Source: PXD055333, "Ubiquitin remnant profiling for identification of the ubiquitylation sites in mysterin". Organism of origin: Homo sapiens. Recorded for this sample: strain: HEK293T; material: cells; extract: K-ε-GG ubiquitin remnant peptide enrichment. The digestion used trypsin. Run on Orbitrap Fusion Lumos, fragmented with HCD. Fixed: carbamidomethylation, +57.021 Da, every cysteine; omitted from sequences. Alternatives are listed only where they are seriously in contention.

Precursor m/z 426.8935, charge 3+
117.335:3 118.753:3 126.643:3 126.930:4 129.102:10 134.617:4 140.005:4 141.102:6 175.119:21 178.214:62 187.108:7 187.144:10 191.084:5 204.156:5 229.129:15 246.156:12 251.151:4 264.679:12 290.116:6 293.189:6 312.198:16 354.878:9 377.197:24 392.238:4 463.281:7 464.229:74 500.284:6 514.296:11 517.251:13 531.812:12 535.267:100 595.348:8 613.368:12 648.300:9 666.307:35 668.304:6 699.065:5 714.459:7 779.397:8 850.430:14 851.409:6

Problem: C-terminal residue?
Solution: That is arginine (R).

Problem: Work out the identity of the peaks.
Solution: {"175.119": "y1 +R", "246.156": "y2 +A", "377.197": "y3 +M", "464.229": "y4 +S", "535.267": "y5 +A", "666.307": "y6 +M", "779.397": "y7 +L", "850.430": "y8 +A", "187.108": "b2 +VS", "500.284": "b4 +K(gg)A", "613.368": "b5 +L", "229.129": "y2-17", "517.251": "y5-18", "648.300": "y6-18", "290.116": "internal MAS", "514.296": "internal SK(gg)AL"}

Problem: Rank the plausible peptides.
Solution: VSK(gg)ALMASMAR
P(correct): 99%
Competing matches: -

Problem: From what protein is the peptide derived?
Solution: Melanoma-associated antigen D2 (MAGED2, Q9UNF1), residues 205 to 215.